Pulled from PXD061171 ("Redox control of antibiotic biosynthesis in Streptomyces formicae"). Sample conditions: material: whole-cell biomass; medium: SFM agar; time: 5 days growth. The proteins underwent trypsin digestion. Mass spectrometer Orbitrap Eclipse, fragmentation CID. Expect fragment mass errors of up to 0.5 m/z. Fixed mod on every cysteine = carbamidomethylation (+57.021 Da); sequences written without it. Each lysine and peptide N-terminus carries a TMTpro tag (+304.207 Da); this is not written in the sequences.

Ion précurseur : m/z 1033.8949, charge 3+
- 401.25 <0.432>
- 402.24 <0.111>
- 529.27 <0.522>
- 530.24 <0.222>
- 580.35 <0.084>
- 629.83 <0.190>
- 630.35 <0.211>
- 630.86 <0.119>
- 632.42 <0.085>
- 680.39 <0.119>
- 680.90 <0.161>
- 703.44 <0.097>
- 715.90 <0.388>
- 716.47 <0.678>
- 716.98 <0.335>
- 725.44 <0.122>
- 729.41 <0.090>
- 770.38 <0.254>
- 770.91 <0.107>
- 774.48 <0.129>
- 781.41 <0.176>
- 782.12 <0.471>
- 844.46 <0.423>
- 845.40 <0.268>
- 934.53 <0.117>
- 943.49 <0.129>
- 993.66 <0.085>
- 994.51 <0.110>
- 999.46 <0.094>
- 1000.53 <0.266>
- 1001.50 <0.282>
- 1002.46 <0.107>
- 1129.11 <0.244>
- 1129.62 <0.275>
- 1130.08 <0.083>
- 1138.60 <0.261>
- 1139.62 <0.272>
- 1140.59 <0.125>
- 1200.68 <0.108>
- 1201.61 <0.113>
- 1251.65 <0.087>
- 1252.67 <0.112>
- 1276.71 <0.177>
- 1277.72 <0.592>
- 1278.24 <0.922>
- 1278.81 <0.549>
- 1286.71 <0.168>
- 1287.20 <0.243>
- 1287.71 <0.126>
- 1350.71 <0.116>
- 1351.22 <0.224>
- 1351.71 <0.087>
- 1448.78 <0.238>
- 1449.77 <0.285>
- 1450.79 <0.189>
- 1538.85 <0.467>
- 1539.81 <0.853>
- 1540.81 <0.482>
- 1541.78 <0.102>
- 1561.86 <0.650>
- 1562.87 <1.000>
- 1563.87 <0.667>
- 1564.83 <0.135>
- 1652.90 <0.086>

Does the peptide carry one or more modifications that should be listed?
No modification to report.

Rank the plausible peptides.
DVLAACVGSVTALPLQSLGVDTVQPER
Confidence: 0.99

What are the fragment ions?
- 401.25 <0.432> y3
- 402.24 <0.111> y3 iso1
- 529.27 <0.522> y4
- 530.24 <0.222> y4 iso1
- 580.35 <0.084> n/a
- 629.83 <0.190> n/a
- 630.35 <0.211> n/a
- 630.86 <0.119> n/a
- 632.42 <0.085> b3
- 680.39 <0.119> n/a
- 680.90 <0.161> n/a
- 703.44 <0.097> b4
- 715.90 <0.388> n/a
- 716.47 <0.678> n/a
- 716.98 <0.335> n/a
- 725.44 <0.122> n/a
- 729.41 <0.090> y6
- 770.38 <0.254> y14++
- 770.91 <0.107> n/a
- 774.48 <0.129> b5
- 781.41 <0.176> b13++
- 782.12 <0.471> n/a
- 844.46 <0.423> y7
- 845.40 <0.268> y7 iso1
- 934.53 <0.117> b6
- 943.49 <0.129> y8
- 993.66 <0.085> n/a
- 994.51 <0.110> n/a
- 999.46 <0.094> n/a
- 1000.53 <0.266> y9
- 1001.50 <0.282> n/a
- 1002.46 <0.107> n/a
- 1129.11 <0.244> b20++
- 1129.62 <0.275> n/a
- 1130.08 <0.083> n/a
- 1138.60 <0.261> n/a
- 1139.62 <0.272> n/a
- 1140.59 <0.125> n/a
- 1200.68 <0.108> y11
- 1201.61 <0.113> n/a
- 1251.65 <0.087> n/a
- 1252.67 <0.112> n/a
- 1276.71 <0.177> b10
- 1277.72 <0.592> n/a
- 1278.24 <0.922> n/a
- 1278.81 <0.549> n/a
- 1286.71 <0.168> n/a
- 1287.20 <0.243> n/a
- 1287.71 <0.126> n/a
- 1350.71 <0.116> b24++
- 1351.22 <0.224> n/a
- 1351.71 <0.087> n/a
- 1448.78 <0.238> b12
- 1449.77 <0.285> n/a
- 1450.79 <0.189> n/a
- 1538.85 <0.467> y14
- 1539.81 <0.853> n/a
- 1540.81 <0.482> n/a
- 1541.78 <0.102> n/a
- 1561.86 <0.650> b13
- 1562.87 <1.000> n/a
- 1563.87 <0.667> n/a
- 1564.83 <0.135> n/a
- 1652.90 <0.086> n/a

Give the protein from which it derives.
Uroporphyrinogen-III synthase / response regulator (KY5_3114c, A0A291Q926), residues 239 to 265.

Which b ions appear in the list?
b3, b4, b5, b6, b10, b12, b13, b20 and b24.

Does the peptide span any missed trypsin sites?
None.